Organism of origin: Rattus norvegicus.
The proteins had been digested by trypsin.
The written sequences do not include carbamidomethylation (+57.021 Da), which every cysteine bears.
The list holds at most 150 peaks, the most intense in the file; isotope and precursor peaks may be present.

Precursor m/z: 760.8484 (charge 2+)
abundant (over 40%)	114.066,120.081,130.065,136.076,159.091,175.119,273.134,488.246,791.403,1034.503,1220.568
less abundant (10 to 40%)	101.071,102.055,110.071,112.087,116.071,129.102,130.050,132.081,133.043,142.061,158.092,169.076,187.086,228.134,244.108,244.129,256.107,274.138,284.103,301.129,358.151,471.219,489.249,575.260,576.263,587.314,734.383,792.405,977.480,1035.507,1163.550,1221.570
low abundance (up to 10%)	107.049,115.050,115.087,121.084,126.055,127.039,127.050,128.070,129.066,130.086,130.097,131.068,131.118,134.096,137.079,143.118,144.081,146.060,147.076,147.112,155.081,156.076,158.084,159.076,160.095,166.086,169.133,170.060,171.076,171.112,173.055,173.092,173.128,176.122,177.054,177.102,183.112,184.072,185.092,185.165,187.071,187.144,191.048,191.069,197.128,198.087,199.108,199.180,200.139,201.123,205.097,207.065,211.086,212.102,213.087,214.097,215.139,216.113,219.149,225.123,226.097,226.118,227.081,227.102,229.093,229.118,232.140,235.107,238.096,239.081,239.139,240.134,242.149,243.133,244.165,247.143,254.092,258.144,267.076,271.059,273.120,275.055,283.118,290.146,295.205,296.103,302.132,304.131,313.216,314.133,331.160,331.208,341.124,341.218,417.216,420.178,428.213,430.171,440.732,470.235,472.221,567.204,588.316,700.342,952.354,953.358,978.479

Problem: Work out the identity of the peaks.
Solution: {"175.119": "y1", "290.146": "y2", "488.246": "y4", "587.314": "y5", "734.383": "y6", "791.403": "y7", "977.480": "y8", "1034.503": "y9", "1163.550": "y10", "1220.568": "y11", "301.129": "b2", "358.151": "b3", "158.092": "y1-17", "273.120": "y2-17", "470.235": "y4-18", "471.219": "y4-17", "283.118": "b2-18", "284.103": "b2-17", "341.124": "b3-17", "273.134": "a2", "159.076": "int(GE-28)", "169.133": "int(VP-28)", "171.112": "int(PT-28)", "177.102": "int(GF-28)", "187.071": "int(GE)", "197.128": "int(VP)", "199.108": "int(PT)", "205.097": "int(GF)", "216.113": "int(WG-28)", "219.149": "int(FV-28)", "244.108": "int(WG)", "247.143": "int(FV)", "314.133": "int(PTD)", "430.171": "int(WGEG)", "102.055": "immonium E", "112.087": "immonium R-17", "120.081": "immonium F", "159.091": "immonium W", "121.084": "immonium F 13C", "160.095": "immonium W 13C", "176.122": "y1 13C", "274.138": "a2 13C", "302.132": "b2 13C", "472.221": "y4-17 13C", "489.249": "y4 13C", "588.316": "y5 13C", "792.405": "y7 13C", "978.479": "y8 13C", "1035.507": "y9 13C", "1221.570": "y11 13C"}

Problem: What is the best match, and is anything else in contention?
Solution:
- NWGEGWGFVPTDR - very strong

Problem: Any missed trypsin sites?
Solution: No missed cleavages.

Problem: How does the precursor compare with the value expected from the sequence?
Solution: The deviation from the calculated m/z of 760.8495 is -1.4 ppm.

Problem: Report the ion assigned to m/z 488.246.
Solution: m/z 488.246 represents y4, namely the last 4 residues (PTDR), charge 1+.

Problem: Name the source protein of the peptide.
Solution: Pancreatic alpha-amylase (Amy2, P00689), residues 291 to 303 (other genes whose proteins hold it: 4).